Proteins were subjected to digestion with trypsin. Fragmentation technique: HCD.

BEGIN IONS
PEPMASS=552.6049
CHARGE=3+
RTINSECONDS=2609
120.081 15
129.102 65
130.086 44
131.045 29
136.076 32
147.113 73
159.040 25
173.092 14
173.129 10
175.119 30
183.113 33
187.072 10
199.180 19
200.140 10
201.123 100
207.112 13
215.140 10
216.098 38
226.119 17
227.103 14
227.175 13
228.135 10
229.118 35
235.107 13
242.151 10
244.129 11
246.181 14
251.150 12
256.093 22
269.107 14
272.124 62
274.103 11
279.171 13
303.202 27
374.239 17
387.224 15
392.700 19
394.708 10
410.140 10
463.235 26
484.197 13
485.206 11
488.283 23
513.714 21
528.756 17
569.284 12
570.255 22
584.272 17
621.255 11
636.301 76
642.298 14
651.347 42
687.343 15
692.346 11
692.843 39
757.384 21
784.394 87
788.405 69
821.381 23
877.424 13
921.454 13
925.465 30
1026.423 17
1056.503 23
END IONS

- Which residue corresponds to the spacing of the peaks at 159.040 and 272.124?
  Gap: 113.084 | Match: leucine or isoleucine (L/I) | Residue mass: 113.084

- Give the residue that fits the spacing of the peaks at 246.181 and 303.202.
  The separation is 57.021, consistent with glycine (G) at residue mass 57.021.

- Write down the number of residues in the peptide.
  A total of 14 residues.

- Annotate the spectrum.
  147.113 = y1 +K | 246.181 = y2 +V | 303.202 = y3 +G | 374.239 = y4 +A | 488.283 = y5 +N | 651.347 = y6 +Y | 788.405 = y7 +H | 394.708 = y7++ | 925.465 = y8 +H | 463.235 = y8++ | 1056.503 = y9 +M | 528.756 = y9++ | 636.301 = y11++ +SQ | 692.843 = y12++ +L | 159.040 = b1 +(carb)-D | 272.124 = b2 +L | 129.102 = y1-H2O | 130.086 = y1-NH3 | 584.272 = y10-NH3++ | 131.045 = a1 | 244.129 = a2 | 173.129 = int. LS-CO | 183.113 = int. LS-H2O | 199.180 = int. LL-CO | 201.123 = int. LS | 216.098 = int. SQ | 227.175 = int. LL | 228.135 = int. AGV | 269.107 = int. MH | 484.197 = int. SQMH | 136.076 = imm Y

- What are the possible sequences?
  {"(carb)-DLLSQMHHYNAGVK": "99%"}

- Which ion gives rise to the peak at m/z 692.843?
  The peak at m/z 692.843 is assigned to y12++, which represents the last 12 residues (LSQMHHYNAGVK), charge 2+.